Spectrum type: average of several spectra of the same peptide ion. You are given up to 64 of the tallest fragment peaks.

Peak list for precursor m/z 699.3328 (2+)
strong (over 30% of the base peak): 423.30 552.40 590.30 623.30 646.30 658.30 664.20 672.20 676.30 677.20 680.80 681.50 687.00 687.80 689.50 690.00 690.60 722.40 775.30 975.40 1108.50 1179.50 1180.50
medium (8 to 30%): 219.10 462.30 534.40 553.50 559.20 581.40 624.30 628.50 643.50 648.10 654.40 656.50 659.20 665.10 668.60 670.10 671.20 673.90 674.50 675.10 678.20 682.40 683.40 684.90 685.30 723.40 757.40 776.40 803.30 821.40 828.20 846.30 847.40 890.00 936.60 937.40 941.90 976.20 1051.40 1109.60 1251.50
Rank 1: AFAGDDVVAEFEK
Conf.: 0.99
Modified residues: none; Formula: C63H92N14O22; Monoisotopic mass: 1396.6511 Da; Bond coverage: 10 of 12; Protein: Uncharacterized protein C57A7.06 (SPAC57A7.06, P87137); Protein positions: 791-803; Taxon: Schizosaccharomyces pombe; Order taken from the database: A1-F2, F11-E12
Peaks accounted for: y6+ (722.40), y5+ (623.30), y11+ (1179.50), p-H2O++ (690.00), y10+ (1108.50), y11++ (590.30), b7+ (676.30), y3+ (423.30), y4+ (552.40), b8+ (775.30), b10+ (975.40), y11+ isotope (1180.50), b7-H2O+ (658.30), y8+ (936.60), b9+ (846.30), y7+ (821.40), y10+ isotope (1109.60), y5+ isotope (624.30), y9+ (1051.40), y6+ isotope (723.40), b8-H2O+ (757.40), b12+ (1251.50), b7-H2O+ isotope (659.20), b8+ isotope (776.40), b5+ (462.30), b9+ isotope (847.40), b6-H2O+ (559.20), y8+ isotope (937.40), b2+ (219.10), y4+ isotope (553.50)

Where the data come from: Organism(s): Schizosaccharomyces pombe. Which fragmentation method? CID. Low-resolution MS/MS; allow 0.5 m/z on fragment masses.